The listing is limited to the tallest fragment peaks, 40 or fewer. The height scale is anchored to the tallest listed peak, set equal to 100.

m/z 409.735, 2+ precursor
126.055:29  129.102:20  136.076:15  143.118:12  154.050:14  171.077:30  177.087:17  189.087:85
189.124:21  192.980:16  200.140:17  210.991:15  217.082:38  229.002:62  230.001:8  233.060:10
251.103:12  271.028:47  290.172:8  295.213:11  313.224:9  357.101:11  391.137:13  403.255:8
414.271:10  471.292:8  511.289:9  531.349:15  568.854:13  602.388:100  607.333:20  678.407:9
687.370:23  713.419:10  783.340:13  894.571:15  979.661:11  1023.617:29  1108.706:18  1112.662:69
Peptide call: SEAKLTGI [99%]
PTMs: none
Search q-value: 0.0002
Protein's organism: Homo sapiens
Observed mass: 817.455 Da
Order not shown by the fragments: S1-E2
Matched peaks:
  189.087 a2
  189.124 y2
  217.082 b2
  290.172 y3
  313.224 int(AKL)
  403.255 y4
  414.271 int(AKLT)
  511.289 b5-H2O
  531.349 y5
  602.388 y6
  687.370 b7
  713.419 y7-H2O

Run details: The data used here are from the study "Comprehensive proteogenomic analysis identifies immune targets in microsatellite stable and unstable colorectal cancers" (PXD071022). Organism of origin: Homo sapiens. Recorded for this sample: material: primary tumor tissue (large intestine); clinical group: mucinous adenocarcinoma; extract: HLA class I peptides (W6/32 immunoprecipitation). Keep in mind that nobody digested this sample with a protease before measuring it. Acquired on Orbitrap Ascend.